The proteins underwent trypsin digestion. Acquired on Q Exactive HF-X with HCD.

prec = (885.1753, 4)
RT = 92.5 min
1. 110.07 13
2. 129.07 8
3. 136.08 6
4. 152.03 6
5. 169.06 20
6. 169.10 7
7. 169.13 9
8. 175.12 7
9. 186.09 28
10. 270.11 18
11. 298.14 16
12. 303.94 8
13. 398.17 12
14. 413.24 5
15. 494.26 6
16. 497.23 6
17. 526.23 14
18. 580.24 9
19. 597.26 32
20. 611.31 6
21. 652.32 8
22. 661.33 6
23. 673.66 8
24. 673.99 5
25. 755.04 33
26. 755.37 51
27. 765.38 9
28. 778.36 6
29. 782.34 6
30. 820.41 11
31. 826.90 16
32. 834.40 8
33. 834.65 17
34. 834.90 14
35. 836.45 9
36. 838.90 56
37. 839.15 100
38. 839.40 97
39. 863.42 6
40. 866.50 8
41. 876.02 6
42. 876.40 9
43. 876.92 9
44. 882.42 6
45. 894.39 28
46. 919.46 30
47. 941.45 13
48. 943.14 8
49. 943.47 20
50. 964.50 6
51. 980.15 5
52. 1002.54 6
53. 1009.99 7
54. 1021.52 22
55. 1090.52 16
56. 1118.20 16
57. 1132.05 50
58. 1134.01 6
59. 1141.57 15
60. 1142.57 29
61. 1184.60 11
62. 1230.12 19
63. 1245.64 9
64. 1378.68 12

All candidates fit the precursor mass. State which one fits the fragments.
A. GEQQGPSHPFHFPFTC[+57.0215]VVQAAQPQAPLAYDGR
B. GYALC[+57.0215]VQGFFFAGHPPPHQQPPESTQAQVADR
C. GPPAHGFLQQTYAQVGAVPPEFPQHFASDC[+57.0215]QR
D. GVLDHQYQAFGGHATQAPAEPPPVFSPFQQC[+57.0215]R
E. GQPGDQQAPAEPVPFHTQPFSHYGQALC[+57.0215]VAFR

E, i.e. GQPGDQQAPAEPVPFHTQPFSHYGQALC[+57.0215]VAFR. Match counts for b and y ions: 2 for A, 3 for B, 2 for C, 2 for D and 23 for E.

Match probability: 0.99
Peak annotations: imm. H (110.07), imm. Y (136.08), b(2)-NH3 (169.06), y(1) (175.12), b(2) (186.09), PGD internal (270.11), PAE internal (298.14), QPGD internal (398.17), PAEPV internal (494.26), PGDQQ internal (526.23), PGDQQA internal (597.26), y(5) (652.32), y(11)²⁺ (661.33), y(17)³⁺ (673.66), y(19)³⁺ (755.04), y(19)³⁺ iso1 (755.37), y(13)²⁺ (778.36), b(8) (782.34), y(21)³⁺ (820.41), y(14)²⁺ (826.90), y(7) (836.45), y(30)⁴⁺ (838.90), y(30)⁴⁺ iso1 (839.15), y(30)⁴⁺ iso2 (839.40), y(22)³⁺ (863.42), y(15)-NH3²⁺ (882.42), y(24)³⁺ (919.46), y(16)²⁺ (941.45), y(25)³⁺ (943.14), y(8) (964.50), y(17)²⁺ (1009.99), y(9) (1021.52), y(30)³⁺ (1118.20), y(19)²⁺ (1132.05), y(10) (1184.60), y(21)²⁺ (1230.12), y(24)²⁺ (1378.68)